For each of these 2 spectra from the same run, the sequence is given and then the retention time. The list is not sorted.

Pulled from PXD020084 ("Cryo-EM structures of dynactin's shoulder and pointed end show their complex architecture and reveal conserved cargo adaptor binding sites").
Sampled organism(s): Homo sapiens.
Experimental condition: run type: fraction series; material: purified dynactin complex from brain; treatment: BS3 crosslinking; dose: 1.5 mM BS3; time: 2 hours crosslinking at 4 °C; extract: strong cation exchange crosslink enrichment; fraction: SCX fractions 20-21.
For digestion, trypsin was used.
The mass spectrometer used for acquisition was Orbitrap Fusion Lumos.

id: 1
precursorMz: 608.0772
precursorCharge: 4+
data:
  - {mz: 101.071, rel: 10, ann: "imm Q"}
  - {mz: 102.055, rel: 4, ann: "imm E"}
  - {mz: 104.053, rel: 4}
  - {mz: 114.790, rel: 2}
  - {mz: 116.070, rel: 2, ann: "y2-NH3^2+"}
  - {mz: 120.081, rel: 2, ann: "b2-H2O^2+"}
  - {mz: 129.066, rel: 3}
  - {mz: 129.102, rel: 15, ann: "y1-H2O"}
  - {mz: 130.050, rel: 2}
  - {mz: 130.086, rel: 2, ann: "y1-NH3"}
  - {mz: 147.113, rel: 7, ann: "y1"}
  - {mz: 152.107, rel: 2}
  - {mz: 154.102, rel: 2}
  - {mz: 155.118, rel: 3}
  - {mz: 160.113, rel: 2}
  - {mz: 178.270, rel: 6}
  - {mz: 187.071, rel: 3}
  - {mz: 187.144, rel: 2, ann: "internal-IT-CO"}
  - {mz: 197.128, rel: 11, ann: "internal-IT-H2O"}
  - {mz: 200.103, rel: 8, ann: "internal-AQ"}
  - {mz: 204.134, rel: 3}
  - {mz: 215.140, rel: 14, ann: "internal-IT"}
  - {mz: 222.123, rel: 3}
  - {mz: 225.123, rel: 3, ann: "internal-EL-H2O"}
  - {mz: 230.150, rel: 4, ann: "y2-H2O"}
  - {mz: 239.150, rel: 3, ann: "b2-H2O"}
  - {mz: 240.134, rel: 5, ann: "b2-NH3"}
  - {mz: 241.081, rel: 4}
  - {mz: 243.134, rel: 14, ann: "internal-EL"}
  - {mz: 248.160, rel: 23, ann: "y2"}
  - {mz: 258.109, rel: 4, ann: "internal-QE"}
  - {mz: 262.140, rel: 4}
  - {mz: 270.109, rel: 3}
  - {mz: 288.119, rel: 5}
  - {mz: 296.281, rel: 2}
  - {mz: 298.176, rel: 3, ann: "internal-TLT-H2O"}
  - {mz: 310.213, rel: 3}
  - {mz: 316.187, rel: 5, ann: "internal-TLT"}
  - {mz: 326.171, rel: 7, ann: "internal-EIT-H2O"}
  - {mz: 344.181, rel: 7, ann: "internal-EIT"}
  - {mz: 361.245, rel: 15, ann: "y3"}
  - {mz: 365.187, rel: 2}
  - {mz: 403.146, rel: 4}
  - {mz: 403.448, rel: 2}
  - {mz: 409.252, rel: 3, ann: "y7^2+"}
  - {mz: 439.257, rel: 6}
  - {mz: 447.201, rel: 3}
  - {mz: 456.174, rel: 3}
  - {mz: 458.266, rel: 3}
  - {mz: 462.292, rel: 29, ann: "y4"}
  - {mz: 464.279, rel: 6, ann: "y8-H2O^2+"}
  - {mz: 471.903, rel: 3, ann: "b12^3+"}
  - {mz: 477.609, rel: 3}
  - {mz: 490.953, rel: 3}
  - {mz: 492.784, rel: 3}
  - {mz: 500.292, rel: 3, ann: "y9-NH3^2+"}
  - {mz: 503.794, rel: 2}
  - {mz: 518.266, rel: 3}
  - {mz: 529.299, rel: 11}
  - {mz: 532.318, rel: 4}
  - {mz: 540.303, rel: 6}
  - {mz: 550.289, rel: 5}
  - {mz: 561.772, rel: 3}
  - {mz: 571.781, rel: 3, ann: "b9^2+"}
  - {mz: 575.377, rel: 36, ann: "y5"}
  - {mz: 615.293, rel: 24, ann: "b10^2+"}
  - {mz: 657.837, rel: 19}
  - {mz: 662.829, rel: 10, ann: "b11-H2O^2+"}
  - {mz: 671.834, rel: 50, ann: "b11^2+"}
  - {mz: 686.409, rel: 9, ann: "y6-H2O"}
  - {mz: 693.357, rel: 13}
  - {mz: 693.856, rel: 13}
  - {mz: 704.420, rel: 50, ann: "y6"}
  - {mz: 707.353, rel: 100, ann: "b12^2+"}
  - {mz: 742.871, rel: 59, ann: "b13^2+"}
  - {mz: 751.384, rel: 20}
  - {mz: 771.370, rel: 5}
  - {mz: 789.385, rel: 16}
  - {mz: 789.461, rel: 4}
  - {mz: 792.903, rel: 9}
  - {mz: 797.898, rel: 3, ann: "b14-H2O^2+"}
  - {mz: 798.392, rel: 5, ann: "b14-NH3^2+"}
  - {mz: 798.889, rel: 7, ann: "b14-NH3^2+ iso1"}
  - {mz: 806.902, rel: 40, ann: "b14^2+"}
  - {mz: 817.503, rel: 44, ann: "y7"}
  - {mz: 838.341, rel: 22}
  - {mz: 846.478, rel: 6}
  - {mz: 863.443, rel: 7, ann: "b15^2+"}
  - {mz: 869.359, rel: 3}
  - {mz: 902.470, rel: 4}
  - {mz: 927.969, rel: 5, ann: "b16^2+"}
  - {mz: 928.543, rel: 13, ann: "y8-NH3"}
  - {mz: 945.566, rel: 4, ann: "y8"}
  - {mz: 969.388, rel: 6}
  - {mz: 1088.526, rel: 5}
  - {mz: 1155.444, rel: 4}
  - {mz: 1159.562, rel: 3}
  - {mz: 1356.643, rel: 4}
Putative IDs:
1. KQELQDERDSLAAQLEITLTK, almost certain, 99%
RT: 53.0 min

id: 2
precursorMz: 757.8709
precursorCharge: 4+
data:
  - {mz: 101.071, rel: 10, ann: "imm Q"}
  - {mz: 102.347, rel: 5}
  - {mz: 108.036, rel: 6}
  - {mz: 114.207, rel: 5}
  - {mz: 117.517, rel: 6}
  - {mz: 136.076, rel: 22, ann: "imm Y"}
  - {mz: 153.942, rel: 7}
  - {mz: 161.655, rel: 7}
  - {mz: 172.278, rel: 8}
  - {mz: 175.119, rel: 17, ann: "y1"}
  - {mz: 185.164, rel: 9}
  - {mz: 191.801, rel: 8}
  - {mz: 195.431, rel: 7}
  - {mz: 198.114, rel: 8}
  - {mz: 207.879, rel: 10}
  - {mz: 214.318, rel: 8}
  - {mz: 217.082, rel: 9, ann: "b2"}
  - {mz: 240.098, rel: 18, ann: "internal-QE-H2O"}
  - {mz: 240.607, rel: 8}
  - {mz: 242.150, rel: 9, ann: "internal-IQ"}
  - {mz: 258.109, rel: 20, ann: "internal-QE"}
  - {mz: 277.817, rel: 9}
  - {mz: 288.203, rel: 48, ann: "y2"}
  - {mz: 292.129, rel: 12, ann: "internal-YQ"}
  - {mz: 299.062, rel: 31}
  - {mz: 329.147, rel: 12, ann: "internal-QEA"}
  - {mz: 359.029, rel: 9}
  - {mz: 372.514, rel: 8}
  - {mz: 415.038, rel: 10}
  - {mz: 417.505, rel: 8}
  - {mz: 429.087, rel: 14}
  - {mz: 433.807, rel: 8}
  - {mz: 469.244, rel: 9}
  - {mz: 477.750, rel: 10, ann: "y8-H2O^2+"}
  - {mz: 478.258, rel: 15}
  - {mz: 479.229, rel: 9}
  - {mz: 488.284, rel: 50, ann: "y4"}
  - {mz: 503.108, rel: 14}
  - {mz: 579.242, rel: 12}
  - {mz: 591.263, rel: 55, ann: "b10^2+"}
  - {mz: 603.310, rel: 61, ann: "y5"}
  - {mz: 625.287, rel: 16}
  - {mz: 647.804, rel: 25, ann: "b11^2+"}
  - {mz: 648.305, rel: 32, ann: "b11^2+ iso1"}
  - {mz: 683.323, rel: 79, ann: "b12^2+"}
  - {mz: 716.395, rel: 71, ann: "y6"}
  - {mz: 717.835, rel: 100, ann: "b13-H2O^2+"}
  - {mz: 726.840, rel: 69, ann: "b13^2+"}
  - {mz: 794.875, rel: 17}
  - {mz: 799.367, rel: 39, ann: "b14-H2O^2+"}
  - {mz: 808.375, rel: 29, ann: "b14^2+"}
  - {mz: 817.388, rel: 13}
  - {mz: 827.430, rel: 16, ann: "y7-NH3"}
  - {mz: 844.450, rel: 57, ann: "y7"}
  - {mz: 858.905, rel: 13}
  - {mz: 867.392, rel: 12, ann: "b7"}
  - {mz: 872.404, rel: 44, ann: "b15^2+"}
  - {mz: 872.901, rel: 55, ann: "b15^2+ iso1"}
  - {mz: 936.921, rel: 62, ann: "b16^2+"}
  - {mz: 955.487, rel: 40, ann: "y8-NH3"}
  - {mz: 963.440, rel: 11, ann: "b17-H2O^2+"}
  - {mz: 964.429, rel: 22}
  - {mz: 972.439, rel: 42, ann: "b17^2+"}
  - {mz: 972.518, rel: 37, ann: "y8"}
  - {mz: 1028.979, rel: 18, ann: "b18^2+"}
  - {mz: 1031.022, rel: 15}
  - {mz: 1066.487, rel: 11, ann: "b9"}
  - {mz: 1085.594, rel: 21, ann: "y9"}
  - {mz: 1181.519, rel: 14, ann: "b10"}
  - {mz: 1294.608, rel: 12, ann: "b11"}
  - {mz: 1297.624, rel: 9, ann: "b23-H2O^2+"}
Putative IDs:
1. SELEDRHQADIASYQEAIQQLDAELR, almost certain, 99%
RT: 63.6 min